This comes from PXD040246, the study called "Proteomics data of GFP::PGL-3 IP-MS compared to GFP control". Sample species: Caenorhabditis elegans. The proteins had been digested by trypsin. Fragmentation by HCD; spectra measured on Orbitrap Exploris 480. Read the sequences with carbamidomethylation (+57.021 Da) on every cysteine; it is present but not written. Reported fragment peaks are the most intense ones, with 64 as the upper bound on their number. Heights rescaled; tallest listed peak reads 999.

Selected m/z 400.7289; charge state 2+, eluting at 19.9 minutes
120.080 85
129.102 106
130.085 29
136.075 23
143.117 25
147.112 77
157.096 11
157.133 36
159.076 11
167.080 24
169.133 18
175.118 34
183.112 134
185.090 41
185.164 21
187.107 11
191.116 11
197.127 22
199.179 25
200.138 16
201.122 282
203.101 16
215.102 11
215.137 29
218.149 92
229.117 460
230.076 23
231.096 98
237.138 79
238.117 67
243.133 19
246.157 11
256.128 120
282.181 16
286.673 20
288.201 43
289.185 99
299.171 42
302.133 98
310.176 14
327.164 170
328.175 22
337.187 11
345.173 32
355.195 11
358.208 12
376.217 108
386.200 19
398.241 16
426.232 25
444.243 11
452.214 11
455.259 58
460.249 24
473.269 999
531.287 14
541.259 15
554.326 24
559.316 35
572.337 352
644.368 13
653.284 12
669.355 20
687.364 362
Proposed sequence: LDVPSAAK, probability 0.99
Chemical formula: C35H61N9O12
Precursor error: -0.9 ppm
Matched intensity: 78%
Cleavages seen: 7 of 7
Organism: Caenorhabditis elegans
Precursor neutral mass: 799.443 Da
Identified fragments: y1-H2O (129.102), y1-NH3 (130.085), y1 (147.112), internal-PS-CO (157.096), internal-SA (159.076), internal-PS-H2O (167.080), internal-VP-CO (169.133), internal-PS (185.090), internal-DV-CO (187.107), internal-VP (197.127), y2-H2O (200.138), a2 (201.122), internal-DV (215.102), y2 (218.149), b2 (229.117), y5^2 (237.138), internal-PSA-H2O (238.117), internal-PSA (256.128), y6^2 (286.673), y3 (289.185), b3-H2O (310.176), internal-PSAA (327.164), internal-VPSA (355.195), y4-H2O (358.208), y4 (376.217), y5-H2O (455.259), y5 (473.269), y6-H2O (554.326), y6 (572.337), y7-H2O (669.355), y7 (687.364)